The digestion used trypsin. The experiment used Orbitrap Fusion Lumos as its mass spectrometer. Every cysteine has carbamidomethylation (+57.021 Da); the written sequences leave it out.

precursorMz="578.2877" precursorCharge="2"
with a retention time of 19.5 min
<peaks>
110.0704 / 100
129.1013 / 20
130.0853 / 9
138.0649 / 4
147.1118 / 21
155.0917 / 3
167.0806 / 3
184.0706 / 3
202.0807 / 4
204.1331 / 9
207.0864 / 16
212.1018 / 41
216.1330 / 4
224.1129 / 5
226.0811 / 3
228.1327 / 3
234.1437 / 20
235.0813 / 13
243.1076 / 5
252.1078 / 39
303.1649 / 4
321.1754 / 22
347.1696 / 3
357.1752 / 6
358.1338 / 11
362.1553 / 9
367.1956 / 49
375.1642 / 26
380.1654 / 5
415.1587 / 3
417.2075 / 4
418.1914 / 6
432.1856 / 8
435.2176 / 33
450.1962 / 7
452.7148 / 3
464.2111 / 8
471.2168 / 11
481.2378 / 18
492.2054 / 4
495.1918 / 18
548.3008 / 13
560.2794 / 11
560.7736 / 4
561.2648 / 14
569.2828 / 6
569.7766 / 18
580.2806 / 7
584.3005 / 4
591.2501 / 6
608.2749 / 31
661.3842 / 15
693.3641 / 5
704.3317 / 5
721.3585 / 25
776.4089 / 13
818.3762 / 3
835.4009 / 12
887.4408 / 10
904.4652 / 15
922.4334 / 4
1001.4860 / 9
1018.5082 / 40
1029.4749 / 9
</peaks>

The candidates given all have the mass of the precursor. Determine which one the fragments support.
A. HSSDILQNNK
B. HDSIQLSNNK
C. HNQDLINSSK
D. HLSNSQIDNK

HNQDLINSSK, listed as C. Looking at matched b and y ions, we get 2 for A, 2 for B, 16 for C and 2 for D.

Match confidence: 0.99
Peak assignments: 110.07 (H immonium); 1018.51 (y9); 252.11 (b2); 435.22 (y4); 608.27 (b5); 721.36 (b6); 321.18 (y3); 147.11 (y1); 234.14 (y2); 129.10 (y1-H2O); 495.19 (b4); 569.78 (precursor-NH3^2); 904.47 (y8); 661.38 (y6); 776.41 (y7); 548.30 (y5); 235.08 (b2-NH3); 835.40 (b7); 471.22 (internal NQDL); 358.13 (internal NQD); 887.44 (y8-NH3); 130.09 (y1-NH3); 362.16 (b3-H2O); 1001.49 (y9-NH3); 580.28 (a5); 569.28 (precursor-H2O^2); 357.18 (internal QDL); 591.25 (b5-NH3); 418.19 (y4-NH3); 704.33 (b6-NH3); 380.17 (b3); 224.11 (a2); 243.11 (internal NQ); 693.36 (a6); 216.13 (y2-H2O); 202.08 (internal NS); 417.21 (y4-H2O); 303.16 (y3-H2O); 922.43 (b8); 184.07 (internal NS-H2O); 818.38 (b7-NH3); 228.13 (internal IN); 452.71 (b8-H2O^2)